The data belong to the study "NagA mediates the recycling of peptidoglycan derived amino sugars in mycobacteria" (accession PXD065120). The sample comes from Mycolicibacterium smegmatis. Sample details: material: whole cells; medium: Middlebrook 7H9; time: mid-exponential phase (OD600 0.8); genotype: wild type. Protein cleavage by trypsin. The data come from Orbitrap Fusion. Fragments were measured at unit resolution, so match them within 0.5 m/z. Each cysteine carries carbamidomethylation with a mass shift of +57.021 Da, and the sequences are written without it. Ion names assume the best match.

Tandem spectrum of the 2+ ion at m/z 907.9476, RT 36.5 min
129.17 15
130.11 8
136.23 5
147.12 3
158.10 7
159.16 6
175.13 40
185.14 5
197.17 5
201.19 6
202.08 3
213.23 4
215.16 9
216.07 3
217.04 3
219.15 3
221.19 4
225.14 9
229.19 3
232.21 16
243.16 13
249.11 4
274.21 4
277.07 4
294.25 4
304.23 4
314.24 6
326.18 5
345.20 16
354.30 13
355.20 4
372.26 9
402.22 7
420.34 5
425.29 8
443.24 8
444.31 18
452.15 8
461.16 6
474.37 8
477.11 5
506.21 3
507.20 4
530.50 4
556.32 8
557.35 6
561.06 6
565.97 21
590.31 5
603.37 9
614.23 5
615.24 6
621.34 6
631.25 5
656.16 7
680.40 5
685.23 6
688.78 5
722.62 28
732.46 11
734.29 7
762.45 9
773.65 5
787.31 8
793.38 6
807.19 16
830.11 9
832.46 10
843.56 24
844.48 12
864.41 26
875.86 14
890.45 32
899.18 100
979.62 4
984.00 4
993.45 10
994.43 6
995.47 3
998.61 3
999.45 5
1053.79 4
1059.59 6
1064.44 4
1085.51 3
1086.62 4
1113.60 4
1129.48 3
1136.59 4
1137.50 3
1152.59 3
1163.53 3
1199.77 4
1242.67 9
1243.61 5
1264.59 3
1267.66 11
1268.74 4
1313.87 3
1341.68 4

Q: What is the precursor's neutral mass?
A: The expression (m/z − 1.00728) × 2 evaluates to 1813.881 Da.

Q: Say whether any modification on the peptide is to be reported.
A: No, none to report.

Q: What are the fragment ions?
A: 175.13 (y1), 274.21 (y2), 345.20 (y3), 474.37 (y4), 603.37 (y5), 444.31 (y8 2+), 565.97 (y10 2+), 722.62 (y13 2+), 843.56 (y15 2+), 243.16 (b2), 372.26 (b3), 443.24 (b4), 556.32 (b5), 1341.68 (b12), 158.10 (y1-NH3), 999.45 (y9-NH3), 1113.60 (y10-NH3), 1242.67 (y11-NH3), 225.14 (b2-H2O), 354.30 (b3-H2O), 425.29 (b4-H2O), 215.16 (a2), 899.18 (precursor-H2O 2+), 1243.61 (y11-NH3 isotope)

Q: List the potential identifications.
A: ELEAIENEGAREEAVR
Probability: 99%
Other contenders: none found

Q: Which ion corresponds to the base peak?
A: What appears at m/z 899.18 is precursor-H2O 2+, namely the whole peptide after loss of water.

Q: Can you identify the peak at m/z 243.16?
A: Assignment for m/z 243.16: b2, i.e. the first 2 residues (EL), charge 1+.